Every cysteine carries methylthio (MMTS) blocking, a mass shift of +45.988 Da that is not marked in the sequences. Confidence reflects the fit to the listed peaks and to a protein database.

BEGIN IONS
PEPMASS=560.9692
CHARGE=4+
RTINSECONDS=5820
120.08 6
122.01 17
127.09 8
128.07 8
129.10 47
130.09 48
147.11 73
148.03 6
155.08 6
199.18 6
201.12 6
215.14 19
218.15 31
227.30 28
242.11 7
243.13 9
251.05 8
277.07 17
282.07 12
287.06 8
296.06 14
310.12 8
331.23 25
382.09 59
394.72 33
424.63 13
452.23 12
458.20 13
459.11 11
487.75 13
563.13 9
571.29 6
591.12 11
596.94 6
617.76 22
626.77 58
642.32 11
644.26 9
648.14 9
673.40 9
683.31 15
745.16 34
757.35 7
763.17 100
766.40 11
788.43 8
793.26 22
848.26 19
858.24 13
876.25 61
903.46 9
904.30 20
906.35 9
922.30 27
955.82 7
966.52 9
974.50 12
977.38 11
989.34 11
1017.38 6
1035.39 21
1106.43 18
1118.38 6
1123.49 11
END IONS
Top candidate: (+26)-ECCHGDLLECADDRADLAK
Confidence in the match: 85%
Could also be: none of these (confidence 15%)
Modifications: an acetaldehyde adduct on the N-terminus
Calculated mass: 2239.8499 Da
Share of listed intensity explained: 74%
Cleavages seen: 13 of 18
Order not shown by the fragments: E1-H4, R14-D16
Interpreted peaks:
* 128.07 = a1
* 129.10 = y1-18
* 130.09 = y1-17
* 147.11 = y1
* 201.12 = y2-17
* 215.14 = LE-28 internal
* 218.15 = y2
* 243.13 = LE internal
* 277.07 = a2
* 287.06 = CH internal
* 296.06 = b4^2
* 310.12 = HGD internal
* 331.23 = y3
* 382.09 = b6^2
* 394.72 = y7^2
* 452.23 = y8^2
* 458.20 = ADDR internal
* 459.11 = CHGD internal
* 487.75 = y9^2
* 563.13 = a4
* 591.12 = b4
* 617.76 = y11-18^2
* 626.77 = y11^2
* 648.14 = b5
* 673.40 = y6
* 683.31 = y12^2
* 745.16 = b6-18
* 763.17 = b6
* 788.43 = y7
* 848.26 = a7
* 858.24 = b7-18
* 876.25 = b7
* 903.46 = y8
* 955.82 = b16^2
* 974.50 = y9
* 989.34 = b8
* 1118.38 = b9
* 1123.49 = y10

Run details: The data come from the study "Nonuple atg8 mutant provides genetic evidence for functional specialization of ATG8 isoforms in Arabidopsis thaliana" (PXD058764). Sampled organism(s): Arabidopsis thaliana. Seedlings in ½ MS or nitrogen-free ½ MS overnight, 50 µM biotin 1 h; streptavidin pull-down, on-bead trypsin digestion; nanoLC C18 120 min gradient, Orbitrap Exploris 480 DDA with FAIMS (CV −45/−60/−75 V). Conditions of this sample: strain: Col-0; material: seedlings, 7-day-old; extract: streptavidin pull-down of biotinylated proteins, on-bead trypsin digest. The peptides result from digestion with trypsin. Acquisition: HCD on Orbitrap Exploris 480.